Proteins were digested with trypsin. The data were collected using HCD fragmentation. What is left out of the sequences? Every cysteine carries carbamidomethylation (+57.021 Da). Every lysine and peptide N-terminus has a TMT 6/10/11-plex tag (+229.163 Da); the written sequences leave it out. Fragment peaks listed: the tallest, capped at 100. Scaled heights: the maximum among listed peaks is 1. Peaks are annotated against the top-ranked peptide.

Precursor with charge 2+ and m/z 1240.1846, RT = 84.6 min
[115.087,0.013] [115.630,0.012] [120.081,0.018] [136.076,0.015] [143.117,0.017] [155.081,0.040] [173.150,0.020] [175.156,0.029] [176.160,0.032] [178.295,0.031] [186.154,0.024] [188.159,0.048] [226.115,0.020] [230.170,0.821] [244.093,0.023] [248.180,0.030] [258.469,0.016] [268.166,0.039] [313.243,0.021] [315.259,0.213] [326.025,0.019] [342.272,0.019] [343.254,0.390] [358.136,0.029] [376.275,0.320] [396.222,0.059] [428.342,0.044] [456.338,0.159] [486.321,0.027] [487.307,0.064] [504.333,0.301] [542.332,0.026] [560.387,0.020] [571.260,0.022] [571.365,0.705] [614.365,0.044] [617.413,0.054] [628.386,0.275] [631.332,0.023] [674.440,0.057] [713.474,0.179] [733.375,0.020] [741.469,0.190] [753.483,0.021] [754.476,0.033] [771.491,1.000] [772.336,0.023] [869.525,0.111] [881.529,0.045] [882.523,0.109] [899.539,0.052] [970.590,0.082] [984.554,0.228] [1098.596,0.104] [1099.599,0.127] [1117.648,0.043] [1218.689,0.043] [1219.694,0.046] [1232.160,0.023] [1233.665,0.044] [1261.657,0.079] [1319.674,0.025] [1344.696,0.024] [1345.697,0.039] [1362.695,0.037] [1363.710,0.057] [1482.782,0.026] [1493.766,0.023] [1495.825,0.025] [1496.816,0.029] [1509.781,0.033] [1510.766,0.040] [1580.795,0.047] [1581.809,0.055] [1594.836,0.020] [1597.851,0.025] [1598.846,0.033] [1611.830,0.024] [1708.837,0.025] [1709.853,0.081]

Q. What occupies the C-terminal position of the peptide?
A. That is lysine (K).

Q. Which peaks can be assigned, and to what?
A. {"376.275": "y(1)", "504.333": "y(2)", "617.413": "y(3)", "674.440": "y(4)", "771.491": "y(5)", "899.539": "y(6)", "970.590": "y(7)", "1117.648": "y(8)", "1218.689": "y(9)", "1495.825": "y(11)", "343.254": "b(1)", "456.338": "b(2)", "571.365": "b(3)", "628.386": "b(4)", "741.469": "b(5)", "869.525": "b(6)", "984.554": "b(7)", "1098.596": "b(8)", "1261.657": "b(9)", "1362.695": "b(10)", "1509.781": "b(11)", "1580.795": "b(12)", "486.321": "y(2)-H2O", "487.307": "y(2)-NH3", "754.476": "y(5)-NH3", "882.523": "y(6)-NH3", "1344.696": "b(10)-H2O", "1345.697": "b(10)-NH3", "315.259": "a(1)", "428.342": "a(2)", "713.474": "a(5)", "1233.665": "a(9)", "155.081": "PG internal", "244.093": "QD internal", "268.166": "PGI internal", "358.136": "QDN internal", "396.222": "QPGI internal", "120.081": "Imm-F", "136.076": "Imm-Y", "230.170": "tag ion", "1099.599": "b(8) isotope", "1219.694": "y(9) isotope", "1581.809": "b(12) isotope"}

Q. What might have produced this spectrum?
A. LLDGIQDNYTFAQPGIQK
Probability: 99%

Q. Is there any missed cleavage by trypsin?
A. No, none.

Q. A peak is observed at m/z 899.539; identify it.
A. What appears at m/z 899.539 is y(6), namely the last 6 residues (QPGIQK), charge 1+.

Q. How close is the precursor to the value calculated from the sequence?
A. Using the theoretical m/z of 1240.1835, one obtains an error of +0.9 ppm.

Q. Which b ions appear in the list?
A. b1, b2, b3, b4, b5, b6, b7, b8, b9, b10, b11 and b12.